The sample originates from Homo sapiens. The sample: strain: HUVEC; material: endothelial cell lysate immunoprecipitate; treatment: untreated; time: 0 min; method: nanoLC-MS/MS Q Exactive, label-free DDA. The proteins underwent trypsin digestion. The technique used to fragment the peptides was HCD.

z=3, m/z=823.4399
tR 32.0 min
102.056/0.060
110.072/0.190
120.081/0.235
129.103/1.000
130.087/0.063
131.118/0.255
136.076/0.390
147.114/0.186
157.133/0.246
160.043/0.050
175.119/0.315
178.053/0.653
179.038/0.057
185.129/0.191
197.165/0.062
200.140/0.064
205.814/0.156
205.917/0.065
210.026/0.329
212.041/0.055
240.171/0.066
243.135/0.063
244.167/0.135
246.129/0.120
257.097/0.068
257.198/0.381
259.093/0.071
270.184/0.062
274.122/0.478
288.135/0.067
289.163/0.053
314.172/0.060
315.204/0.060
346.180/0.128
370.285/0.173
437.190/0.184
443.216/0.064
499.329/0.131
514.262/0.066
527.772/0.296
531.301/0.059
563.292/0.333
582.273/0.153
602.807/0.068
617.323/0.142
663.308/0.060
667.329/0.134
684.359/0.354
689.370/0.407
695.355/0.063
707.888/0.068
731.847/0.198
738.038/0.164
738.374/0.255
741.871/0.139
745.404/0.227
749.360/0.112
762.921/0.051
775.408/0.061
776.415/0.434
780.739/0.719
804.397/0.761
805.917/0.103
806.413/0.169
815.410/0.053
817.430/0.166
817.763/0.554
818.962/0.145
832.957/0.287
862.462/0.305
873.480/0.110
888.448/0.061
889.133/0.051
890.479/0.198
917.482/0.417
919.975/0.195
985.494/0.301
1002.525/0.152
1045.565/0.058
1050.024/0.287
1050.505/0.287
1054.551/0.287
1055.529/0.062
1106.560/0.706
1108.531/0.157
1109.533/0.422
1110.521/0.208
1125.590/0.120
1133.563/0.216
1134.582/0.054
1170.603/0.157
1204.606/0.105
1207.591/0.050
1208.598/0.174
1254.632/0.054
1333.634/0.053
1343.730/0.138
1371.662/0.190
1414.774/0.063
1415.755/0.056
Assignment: KKLEMDLKDLEAHIDSANKNR
Probability: 0.99
Molecular formula: C104H178N32O35S
Monoisotopic mass: 2467.2853 Da
Precursor error: +5.1 ppm
Source protein: Myosin-9 (MYH9, P35579)
Species: Homo sapiens
Peak labels: {"y1": 175.12, "y2": 289.16, "y4": 531.30, "y6": 689.37, "y7": 804.40, "y8": 917.48, "y9": 1054.55, "y9++": 527.77, "y10": 1125.59, "y10++": 563.29, "y11": 1254.63, "y12++": 684.36, "y13++": 741.87, "y14++": 805.92, "y15++": 862.46, "y16++": 919.98, "y17++": 985.49, "y18++": 1050.02, "y19++": 1106.56, "y19+++": 738.04, "y20++": 1170.60, "y20+++": 780.74, "b2": 257.20, "b2++": 129.10, "b3": 370.29, "b4": 499.33, "b6": 745.40, "b11": 1343.73, "b12": 1414.77, "b12++": 707.89, "b13++": 776.42, "b14++": 832.96, "b15++": 890.48, "b2-NH3": 240.17, "precursor-H2O+++": 817.43, "precursor-NH3+++": 817.76, "int LE": 243.14, "int LEA": 314.17, "immonium E": 102.06, "immonium H": 110.07, "y19+++ isotope": 738.37, "y14++ isotope": 806.41}